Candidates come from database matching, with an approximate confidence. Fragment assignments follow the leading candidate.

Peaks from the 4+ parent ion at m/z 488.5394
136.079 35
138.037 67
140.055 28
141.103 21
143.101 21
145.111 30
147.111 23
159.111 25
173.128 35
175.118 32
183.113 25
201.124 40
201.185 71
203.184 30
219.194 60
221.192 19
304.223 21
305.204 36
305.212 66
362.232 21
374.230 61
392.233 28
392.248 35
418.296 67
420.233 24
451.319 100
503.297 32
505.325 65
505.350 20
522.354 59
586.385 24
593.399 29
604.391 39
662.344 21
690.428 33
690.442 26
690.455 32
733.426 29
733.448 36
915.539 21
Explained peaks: 451.319 is y_1 +K[+304.2054], 522.354 is y_2 +A, 593.399 is y_3 +A, 690.442 is y_4 +P, 418.296 is b_1 +[+304.2054]-L, 505.325 is b_2 +S, 604.391 is b_3 +V, 733.448 is b_4 +E, 586.385 is b_3-H2O, 915.539 is b_6-H2O, 305.212 is whole tag
Shortlist:
1. [+304.2054]-LSVEVTVQTPAAK[+304.2054] [99%]
Formula: C73[13C]14H151N21[15N]2O26 | Order not fixed by the main ion series: V5-T9

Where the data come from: Material from Arachis hypogaea was analysed. Experimental condition: run type: fraction series; material: shell; extract: high-pH reversed-phase peptide fraction; itraq channels: mixed treatment conditions. enzyme=trypsin. Instrument used: TripleTOF 5600.